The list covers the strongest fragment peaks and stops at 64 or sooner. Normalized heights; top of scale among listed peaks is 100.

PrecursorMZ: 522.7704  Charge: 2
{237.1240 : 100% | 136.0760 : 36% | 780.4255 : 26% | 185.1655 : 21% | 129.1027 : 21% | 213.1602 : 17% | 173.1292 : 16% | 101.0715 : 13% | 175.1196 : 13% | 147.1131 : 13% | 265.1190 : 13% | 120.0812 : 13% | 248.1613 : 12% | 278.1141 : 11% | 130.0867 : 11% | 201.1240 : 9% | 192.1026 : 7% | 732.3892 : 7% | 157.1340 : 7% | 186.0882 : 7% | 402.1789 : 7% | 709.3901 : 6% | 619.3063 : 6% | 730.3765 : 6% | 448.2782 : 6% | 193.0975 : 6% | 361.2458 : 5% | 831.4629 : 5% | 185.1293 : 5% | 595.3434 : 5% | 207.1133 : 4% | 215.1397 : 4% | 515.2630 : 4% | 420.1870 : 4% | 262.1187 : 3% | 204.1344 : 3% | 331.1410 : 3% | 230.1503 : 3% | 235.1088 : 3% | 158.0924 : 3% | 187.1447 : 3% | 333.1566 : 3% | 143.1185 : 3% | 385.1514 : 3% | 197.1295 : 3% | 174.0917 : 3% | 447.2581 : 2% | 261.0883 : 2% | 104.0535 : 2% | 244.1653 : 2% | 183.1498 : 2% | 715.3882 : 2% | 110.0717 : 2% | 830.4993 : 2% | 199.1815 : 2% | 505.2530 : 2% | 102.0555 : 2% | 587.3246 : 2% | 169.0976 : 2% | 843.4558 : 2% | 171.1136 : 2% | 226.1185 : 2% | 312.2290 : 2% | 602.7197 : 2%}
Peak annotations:
147.1131  y1
248.1613  y2
361.2458  y3
448.2782  y4
595.3434  y5
709.3901  y6
780.4255  y7
265.1190  b2
129.1027  y1-H2O
130.0867  y1-NH3
230.1503  y2-H2O
237.1240  a2
158.0924  int(AN-CO)
173.1292  int(SI-CO)
186.0882  int(AN)
187.1447  int(IT-CO)
197.1295  int(IT-H2O)
201.1240  int(SI)
207.1133  int(YA-CO)
215.1397  int(IT)
235.1088  int(YA)
262.1187  int(NF)
333.1566  int(ANF)
420.1870  int(ANFS)
120.0812  Imm-F
136.0760  Imm-Y
Rank 1: TYANFSITK
Confidence: high, 99%
Formula: C48H73N11O15
Monoisotopic mass: 1043.5288 Da
Mass error: -2.4 ppm
Intensity explained: 64%
Backbone bonds with an ion: 7 of 8
Protein's organism: Homo sapiens
Precursor neutral mass: 1043.526 Da
Order not shown by the fragments: T1-Y2

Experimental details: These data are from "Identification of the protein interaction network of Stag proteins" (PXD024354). Species: Homo sapiens. Experimental condition: strain: HCT116 RAD21-mAID-mClover OsTIR1; material: chromatin-bound protein immunoprecipitate. Enzyme used for proteolysis: trypsin. Spectrometer: Q Exactive. Fragments with a clear isotope pattern were recalculated as singly charged ions.